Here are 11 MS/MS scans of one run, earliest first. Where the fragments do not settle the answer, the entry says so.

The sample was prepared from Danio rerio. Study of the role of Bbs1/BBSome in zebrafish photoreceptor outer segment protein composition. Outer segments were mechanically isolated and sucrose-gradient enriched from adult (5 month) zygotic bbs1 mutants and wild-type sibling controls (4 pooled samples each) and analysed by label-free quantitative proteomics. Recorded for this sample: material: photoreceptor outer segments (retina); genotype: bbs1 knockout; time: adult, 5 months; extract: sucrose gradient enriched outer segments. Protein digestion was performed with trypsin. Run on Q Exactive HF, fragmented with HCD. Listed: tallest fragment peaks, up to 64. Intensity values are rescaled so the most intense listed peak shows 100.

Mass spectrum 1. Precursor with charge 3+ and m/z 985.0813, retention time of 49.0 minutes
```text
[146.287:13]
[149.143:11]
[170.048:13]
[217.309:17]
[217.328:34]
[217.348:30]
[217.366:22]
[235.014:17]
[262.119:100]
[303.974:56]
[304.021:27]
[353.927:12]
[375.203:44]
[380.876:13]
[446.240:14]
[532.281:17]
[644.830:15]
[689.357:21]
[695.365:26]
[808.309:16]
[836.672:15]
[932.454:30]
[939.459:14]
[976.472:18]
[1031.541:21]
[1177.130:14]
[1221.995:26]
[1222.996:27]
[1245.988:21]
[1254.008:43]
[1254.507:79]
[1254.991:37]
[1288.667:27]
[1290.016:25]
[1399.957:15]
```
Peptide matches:
#1 FNIAPDM[Oxidation]DSSSTNSNEYTNYQDHASK with an M+1 precursor (60%)
Peak assignments:
b2 262.119
b3 375.203
b4 446.240
y22-CH4SO++ 1221.995
y22++ 1254.008
y22++ isotope 1254.507

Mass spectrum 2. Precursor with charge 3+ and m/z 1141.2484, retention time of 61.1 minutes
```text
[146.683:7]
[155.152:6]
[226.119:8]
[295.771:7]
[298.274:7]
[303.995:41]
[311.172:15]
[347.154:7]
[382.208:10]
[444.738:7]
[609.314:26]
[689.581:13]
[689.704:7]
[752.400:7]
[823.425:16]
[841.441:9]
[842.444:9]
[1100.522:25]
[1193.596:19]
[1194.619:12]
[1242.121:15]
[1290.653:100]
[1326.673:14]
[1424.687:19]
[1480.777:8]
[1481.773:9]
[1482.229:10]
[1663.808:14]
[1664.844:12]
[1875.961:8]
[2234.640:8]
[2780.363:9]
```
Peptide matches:
#1 ITSSAPAAAAPPPPATPTSAPAAPQVPGSSYPPHMK with an M+1 precursor (60%)
Peak assignments:
PQ internal 226.119
APAA internal 311.172
TSSA internal 347.154
QVPG internal 382.208
y5 609.314
b9-H2O 752.400
b10-H2O 823.425
b10 841.441
b10 isotope 842.444
y10 1100.522
y24++ 1193.596
y25++ 1242.121
y26++ 1290.653
y13 1424.687
b17-H2O 1480.777
b17-H2O isotope 1481.773
y16 1663.808

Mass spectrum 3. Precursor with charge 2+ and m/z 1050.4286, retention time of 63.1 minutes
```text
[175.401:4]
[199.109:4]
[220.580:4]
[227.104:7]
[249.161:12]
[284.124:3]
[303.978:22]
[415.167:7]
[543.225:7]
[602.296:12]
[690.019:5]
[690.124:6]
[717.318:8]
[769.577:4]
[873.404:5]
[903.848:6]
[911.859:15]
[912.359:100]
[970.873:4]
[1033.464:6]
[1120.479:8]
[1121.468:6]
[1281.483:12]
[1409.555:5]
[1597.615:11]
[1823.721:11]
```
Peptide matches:
#1 YIPEGMQ[Deamidated]C[Carbamidomethyl]SC[Carbamidomethyl]GVDYYTR (50%)
Peak assignments:
PE-CO internal 199.109
PE internal 227.104
a2 249.161
PEG internal 284.124
PEGM internal 415.167
y4 602.296
y5 717.318
y15-NH3++ 903.848
y15++ 912.359
y9 1120.479
y11 1409.555
y13 1597.615
y15 1823.721

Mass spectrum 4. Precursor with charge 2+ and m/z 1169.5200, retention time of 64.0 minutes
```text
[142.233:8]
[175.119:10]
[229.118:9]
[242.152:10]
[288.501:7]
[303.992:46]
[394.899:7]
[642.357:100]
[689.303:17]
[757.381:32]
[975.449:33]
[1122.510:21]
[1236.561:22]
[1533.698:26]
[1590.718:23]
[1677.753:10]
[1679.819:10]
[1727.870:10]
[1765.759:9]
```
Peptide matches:
#1 AAVESDSSGPAENFSMDPQLER with an M+1 precursor (90%)
Peak assignments:
y1 175.119
VE internal 229.118
b3 242.152
y5 642.357
y6 757.381
y8 975.449
y9 1122.510
y10 1236.561
y13 1533.698
y14 1590.718
y15 1677.753

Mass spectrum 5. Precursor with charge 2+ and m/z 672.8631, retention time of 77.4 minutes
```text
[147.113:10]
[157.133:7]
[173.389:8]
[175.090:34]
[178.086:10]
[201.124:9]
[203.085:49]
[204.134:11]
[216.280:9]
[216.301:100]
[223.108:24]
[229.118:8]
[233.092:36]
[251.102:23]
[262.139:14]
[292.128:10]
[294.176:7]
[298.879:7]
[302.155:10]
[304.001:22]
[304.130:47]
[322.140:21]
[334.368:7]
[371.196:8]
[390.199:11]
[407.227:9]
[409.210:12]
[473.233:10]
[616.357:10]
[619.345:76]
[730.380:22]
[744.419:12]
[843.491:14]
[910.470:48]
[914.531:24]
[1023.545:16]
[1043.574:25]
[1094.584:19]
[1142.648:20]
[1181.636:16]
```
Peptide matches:
#1 AMVEAVQLIAN[Deamidated]GK (95%)
Peak assignments:
y1 147.113
a2 175.090
b2 203.085
y2 204.134
b3 302.155
y4 390.199
y7 744.419
y8 843.491
y9 914.531
y10 1043.574
y11 1142.648

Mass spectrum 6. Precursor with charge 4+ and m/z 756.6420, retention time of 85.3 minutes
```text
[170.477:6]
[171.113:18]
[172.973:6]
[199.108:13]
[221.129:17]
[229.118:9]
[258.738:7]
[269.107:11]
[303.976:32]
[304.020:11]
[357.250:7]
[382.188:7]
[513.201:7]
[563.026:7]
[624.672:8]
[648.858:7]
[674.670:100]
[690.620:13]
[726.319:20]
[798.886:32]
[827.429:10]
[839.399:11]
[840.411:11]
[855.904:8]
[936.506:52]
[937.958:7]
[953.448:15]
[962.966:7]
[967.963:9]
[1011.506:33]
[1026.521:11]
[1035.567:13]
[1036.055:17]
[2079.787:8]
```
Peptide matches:
#1 MHLEGTGINPTPVDLHELQLSLQQHSK with an M+1 precursor (90%)
Peak assignments:
b2 269.107
b3 382.188
y16+++ 624.672
b7 726.319
y7 827.429
b8 839.399
y16++ 936.506
b9 953.448
y18++ 1035.567

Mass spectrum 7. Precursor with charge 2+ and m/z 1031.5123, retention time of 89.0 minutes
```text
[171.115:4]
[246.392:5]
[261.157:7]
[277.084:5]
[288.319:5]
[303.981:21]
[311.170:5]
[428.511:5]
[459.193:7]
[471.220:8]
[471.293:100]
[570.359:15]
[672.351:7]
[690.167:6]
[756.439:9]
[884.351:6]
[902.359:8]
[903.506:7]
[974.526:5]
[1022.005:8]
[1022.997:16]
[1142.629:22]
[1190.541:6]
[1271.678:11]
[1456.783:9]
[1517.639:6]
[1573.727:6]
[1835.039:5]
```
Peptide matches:
#1 QTVM[Oxidation]EGQEPAAFWVPLGGK with an M+1 precursor (90%)
Peak assignments:
LG internal 171.115
y3 261.157
M[Oxidation]E internal 277.084
b3-H2O 311.170
b4-NH3 459.193
y5 471.293
y6 570.359
PAAFWV internal 672.351
y7 756.439
b8-NH3 902.359
y8 903.506
p-H2O++ 1022.005
y11 1142.629
y12 1271.678

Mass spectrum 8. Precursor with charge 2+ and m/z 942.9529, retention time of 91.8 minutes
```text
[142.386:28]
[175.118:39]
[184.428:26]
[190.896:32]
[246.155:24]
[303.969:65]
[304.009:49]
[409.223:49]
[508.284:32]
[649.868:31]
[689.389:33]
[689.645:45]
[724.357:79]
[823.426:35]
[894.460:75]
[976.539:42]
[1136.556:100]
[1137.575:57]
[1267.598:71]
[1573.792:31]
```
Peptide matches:
#1 GLIDM[Oxidation]AMNQAVTDVYAR with an M+1 precursor (95%)
Peak assignments:
y1 175.118
y2 246.155
y4 508.284
y6 724.357
y7 823.426
y8 894.460
y10 1136.556
y11 1267.598

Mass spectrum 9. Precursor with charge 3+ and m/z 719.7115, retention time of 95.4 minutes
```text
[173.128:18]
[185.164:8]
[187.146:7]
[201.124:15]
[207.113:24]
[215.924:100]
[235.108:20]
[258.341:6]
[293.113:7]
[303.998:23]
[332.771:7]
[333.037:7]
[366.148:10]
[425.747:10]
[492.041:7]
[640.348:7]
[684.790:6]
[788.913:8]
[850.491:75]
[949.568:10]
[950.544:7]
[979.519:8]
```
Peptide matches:
#1 SFMLTVVADNEVPLASGIHR with an M+1 precursor (90%)
Peak assignments:
TV-CO internal 173.128
TV internal 201.124
a2 207.113
b2 235.108
b3 366.148
y8++ 425.747
y6 640.348
y15++ 788.913
y8 850.491
y9 949.568

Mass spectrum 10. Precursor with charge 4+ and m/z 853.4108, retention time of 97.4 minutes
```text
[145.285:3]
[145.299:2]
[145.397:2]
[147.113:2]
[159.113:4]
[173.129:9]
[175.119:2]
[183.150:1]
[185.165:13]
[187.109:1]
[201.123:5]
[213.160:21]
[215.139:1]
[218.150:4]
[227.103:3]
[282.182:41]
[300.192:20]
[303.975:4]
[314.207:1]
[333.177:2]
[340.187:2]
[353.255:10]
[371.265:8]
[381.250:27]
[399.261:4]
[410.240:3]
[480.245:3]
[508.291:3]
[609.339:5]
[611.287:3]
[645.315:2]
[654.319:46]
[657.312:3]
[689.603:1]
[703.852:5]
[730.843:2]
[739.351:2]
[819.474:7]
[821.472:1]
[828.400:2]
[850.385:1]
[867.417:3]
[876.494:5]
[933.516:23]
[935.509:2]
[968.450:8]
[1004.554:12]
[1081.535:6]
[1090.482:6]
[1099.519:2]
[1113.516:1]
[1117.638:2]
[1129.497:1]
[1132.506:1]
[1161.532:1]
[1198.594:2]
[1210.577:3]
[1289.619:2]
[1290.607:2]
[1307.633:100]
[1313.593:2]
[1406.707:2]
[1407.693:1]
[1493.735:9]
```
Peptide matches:
#1 SILNN[Deamidated]GHSFQVDFVDDDNSSTLAGGPITGIYR (65%)
#2 SILN[Deamidated]NGHSFQVDFVDDDNSSTLAGGPITGIYR (10%)
#3 SILNNGHSFQ[Deamidated]VDFVDDDNSSTLAGGPITGIYR (5%)
Peak assignments for the first candidate:
a2 173.129
y1 175.119
b2 201.123
b3 314.207
y7++ 410.240
y4 508.291
y5 609.339
b12++ 657.312
b13++ 730.843
y7 819.474
y8 876.494
y9 933.516
y10 1004.554
b10 1099.519
y11 1117.638
b11 1198.594

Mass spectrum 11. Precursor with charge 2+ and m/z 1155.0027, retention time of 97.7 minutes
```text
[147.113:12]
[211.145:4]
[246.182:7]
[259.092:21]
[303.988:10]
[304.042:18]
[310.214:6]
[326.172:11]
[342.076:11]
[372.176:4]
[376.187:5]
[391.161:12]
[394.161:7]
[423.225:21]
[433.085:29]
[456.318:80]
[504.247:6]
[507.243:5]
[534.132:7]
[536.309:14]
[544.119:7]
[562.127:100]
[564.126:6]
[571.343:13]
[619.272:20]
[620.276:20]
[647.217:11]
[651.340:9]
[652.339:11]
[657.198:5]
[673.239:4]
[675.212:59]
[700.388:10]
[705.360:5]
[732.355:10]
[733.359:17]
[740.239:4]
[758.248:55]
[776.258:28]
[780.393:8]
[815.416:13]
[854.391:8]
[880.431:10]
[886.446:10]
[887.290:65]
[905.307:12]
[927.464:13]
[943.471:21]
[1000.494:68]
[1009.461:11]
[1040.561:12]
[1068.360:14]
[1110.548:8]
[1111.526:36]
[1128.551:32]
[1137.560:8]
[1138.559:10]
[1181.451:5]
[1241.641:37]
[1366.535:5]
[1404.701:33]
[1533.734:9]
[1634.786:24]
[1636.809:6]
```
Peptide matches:
#1 C[Pyro-carbamidomethyl]C[Carbamidomethyl]EEITEYIQGGADEDPLVK (90%)
Peak assignments:
y1 147.113
PL internal 211.145
y2 246.182
EE internal 259.092
b2 304.042
PLV internal 310.214
DPL internal 326.172
EEI internal 372.176
TEY internal 394.161
b3 433.085
y4 456.318
ITEY internal 507.243
a4 534.132
b4-H2O 544.119
b4 562.127
y5 571.343
a5 647.217
b5-H2O 657.198
b5 675.212
y6 700.388
b6-H2O 758.248
b6 776.258
y7 815.416
y8 886.446
b7-H2O 887.290
b7 905.307
y9 943.471
y10 1000.494
b8 1068.360
y11-H2O 1110.548
y11-NH3 1111.526
y11 1128.551
b9 1181.451
y12 1241.641
b11 1366.535
y13 1404.701
y14 1533.734
y15 1634.786